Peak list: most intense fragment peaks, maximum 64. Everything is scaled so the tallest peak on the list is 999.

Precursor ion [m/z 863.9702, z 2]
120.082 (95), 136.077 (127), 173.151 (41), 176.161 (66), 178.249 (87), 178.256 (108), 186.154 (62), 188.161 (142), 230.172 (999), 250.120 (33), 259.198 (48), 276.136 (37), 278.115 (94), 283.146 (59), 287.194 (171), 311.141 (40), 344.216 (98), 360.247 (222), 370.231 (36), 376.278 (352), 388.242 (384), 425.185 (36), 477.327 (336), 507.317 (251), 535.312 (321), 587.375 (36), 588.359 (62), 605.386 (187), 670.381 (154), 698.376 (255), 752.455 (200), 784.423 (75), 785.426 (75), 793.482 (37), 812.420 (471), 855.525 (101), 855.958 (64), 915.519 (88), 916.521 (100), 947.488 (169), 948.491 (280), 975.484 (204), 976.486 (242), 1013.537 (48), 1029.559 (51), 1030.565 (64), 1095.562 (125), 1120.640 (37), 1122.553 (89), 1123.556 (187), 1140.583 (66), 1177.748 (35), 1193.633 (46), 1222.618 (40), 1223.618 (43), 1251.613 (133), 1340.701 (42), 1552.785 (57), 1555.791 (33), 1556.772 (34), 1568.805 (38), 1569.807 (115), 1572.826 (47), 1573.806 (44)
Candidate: (tmt)-GTFYNYFQTK(tmt) 99%
Theoretical neutral mass: 1725.9132 Da
Precursor mass error: +7.3 ppm
Cleavages seen: 9 of 9
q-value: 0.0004
From protein: Transcriptional regulator, TetR family (Dhaf_4242, B8FUH9)
Protein positions: 45-54
Protein's organism: Desulfitobacterium hafniense
Measured neutral mass: 1725.926 Da
Residues whose order the peaks leave open: none
Peaks accounted for: 120.08 (Imm-F); 136.08 (Imm-Y); 230.17 (intact tag); 250.12 (int(YN-CO)); 259.20 (a1); 276.14 (int(FQ)); 278.12 (int(YN)); 283.15 (int(FY-CO)); 287.19 (b1); 311.14 (int(FY)); 360.25 (a2); 370.23 (b2-H2O); 376.28 (y1); 388.24 (b2); 425.19 (int(FYN)); 477.33 (y2); 507.32 (a3); 535.31 (b3); 587.38 (y3-H2O); 588.36 (y3-NH3); 605.39 (y3); 670.38 (a4); 698.38 (b4); 752.46 (y4); 784.42 (a5); 785.43 (a5 iso1); 812.42 (b5); 915.52 (y5); 916.52 (y5 iso1); 947.49 (a6); 975.48 (b6); 976.49 (b6 iso1); 1029.56 (y6); 1030.57 (y6 iso1); 1122.55 (b7)

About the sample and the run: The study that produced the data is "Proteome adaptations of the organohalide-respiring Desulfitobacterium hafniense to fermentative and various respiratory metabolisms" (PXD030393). Organism of origin: Desulfitobacterium hafniense DCB-2. Recorded for this sample: strain: DCB-2; material: cells; extract: OFF-Gel peptide fraction; fraction: 12. Digested with trypsin. MS/MS on Orbitrap Fusion Lumos, fragmentation by HCD.